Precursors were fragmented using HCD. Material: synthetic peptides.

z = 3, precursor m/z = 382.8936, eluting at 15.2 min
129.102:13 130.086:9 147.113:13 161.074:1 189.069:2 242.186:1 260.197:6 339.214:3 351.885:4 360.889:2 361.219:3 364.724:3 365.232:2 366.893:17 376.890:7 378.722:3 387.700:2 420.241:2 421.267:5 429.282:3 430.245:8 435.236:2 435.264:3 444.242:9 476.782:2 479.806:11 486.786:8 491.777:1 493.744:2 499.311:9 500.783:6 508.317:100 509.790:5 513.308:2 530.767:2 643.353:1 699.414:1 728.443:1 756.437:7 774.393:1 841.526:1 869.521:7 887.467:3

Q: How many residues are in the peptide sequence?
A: 10 residues.

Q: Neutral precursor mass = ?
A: 1145.659 Da; that is (m/z − 1.00728) times 3.

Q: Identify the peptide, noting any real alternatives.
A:
1. MGTKREAILK (prob. 99%)

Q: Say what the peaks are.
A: 147.113: y1; 260.197: y2; 365.232: y6^2; 429.282: y7^2; 479.806: y8^2; 508.317: y9^2; 339.214: y9^3; 189.069: b2; 774.393: b7; 387.700: b7^2; 444.242: b8^2; 500.783: b9^2; 129.102: y1-H2O; 130.086: y1-NH3; 242.186: y2-H2O; 499.311: y9-H2O^2; 435.236: b8-H2O^2; 491.777: b9-H2O^2; 161.074: a2; 376.890: prec-H2O^3